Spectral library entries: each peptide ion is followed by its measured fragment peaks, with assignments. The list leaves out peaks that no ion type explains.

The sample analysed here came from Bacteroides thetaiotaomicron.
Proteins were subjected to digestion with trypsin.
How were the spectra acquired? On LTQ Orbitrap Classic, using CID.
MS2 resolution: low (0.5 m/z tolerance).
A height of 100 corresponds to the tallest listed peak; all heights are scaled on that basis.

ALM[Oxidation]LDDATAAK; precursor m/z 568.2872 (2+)
    185.1	3 (b2)
    289.2	4 (y3)
    332.2	13 (b3)
    390.3	6 (y4)
    445.2	7 (b4)
    461.4	4 (y5)
    476.3	100 (y9^2+)
    532.9	11 (y10^2+)
    675.3	2 (b6)
    691.4	33 (y7)
    692.5	3 (y7 M+1)
    804.4	63 (y8)
    805.4	7 (y8 M+1)
    847.5	3 (b8)
    900.4	2 (b9-H2O)
    918.3	3 (b9)
    951.5	33 (y9)
    952.5	3 (y9 M+1)
    989.3	8 (b10)
Estimated probability: 0.99

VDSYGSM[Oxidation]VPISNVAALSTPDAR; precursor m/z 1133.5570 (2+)
    458.4	23 (y4)
    559.4	26 (y5)
    646.4	75 (y6)
    647.4	12 (y6 M+1)
    759.5	34 (y7)
    760.6	6 (y7 M+1)
    830.6	24 (y8)
    837.4	21 (b8-H2O)
    855.3	24 (b8)
    901.6	31 (y9)
    1000.6	6 (y10)
    1026.8	13 (y20^2+)
    1065.5	10 (b10)
    1114.6	6 (y11)
    1201.7	17 (y12)
    1202.7	8 (y12 M+1)
    1365.6	13 (b13)
    1411.8	100 (y14)
    1412.9	35 (y14 M+1)
    1436.6	14 (b14)
    1489.7	7 (b15-H2O)
    1507.7	17 (b15)
    1508.7	9 (b15 M+1)
    1510.9	12 (y15)
    1602.7	22 (b16-H2O)
    1603.7	12 (b16-H2O M+1)
    1620.8	54 (b16)
    1621.7	23 (b16 M+1)
    1707.7	19 (b17)
    1708.8	10 (b17 M+1)
    1790.9	15 (b18-H2O)
    1791.7	12 (b18-H2O M+1)
    1808.8	29 (b18)
    1809.9	14 (b18 M+1)
Estimated probability: 0.99